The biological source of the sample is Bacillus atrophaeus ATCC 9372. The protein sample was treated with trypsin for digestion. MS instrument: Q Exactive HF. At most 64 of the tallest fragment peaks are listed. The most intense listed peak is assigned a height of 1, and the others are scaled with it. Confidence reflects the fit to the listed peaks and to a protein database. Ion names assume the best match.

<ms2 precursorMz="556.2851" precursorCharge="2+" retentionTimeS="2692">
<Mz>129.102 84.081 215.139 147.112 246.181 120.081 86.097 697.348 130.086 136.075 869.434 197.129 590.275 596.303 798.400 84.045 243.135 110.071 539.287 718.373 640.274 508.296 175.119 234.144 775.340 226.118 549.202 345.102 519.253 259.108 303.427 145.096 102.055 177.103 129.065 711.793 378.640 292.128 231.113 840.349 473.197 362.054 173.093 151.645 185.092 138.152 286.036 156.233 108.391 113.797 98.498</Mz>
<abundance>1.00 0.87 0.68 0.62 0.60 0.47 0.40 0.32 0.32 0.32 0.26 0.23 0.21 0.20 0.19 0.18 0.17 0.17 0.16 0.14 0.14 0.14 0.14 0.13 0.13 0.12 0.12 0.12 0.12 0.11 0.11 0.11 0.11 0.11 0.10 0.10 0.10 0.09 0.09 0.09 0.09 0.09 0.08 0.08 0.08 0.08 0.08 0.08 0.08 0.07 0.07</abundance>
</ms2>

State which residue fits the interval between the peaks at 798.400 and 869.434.
Measured gap 71.034 versus residue mass 71.037: a match to alanine (A).

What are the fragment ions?
- y1-H2O, 129.102
- imm. K-NH3, 84.081
- a2, 215.139
- y1, 147.112
- imm. F, 120.081
- imm. L/I, 86.097
- y7, 697.348
- y1-NH3, 130.086
- y9, 869.434
- y6, 596.303
- y8, 798.400
- imm. E-H2O, 84.045
- b2, 243.135
- y5, 539.287
- y2, 234.144
- a1, 102.055
- GFS internal, 292.128

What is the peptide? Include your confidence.
EIATTGTGFSK, probability 99%

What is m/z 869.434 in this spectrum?
For m/z 869.434, the assignment is y9: the last 9 residues (ATTGTGFSK), charge 1+.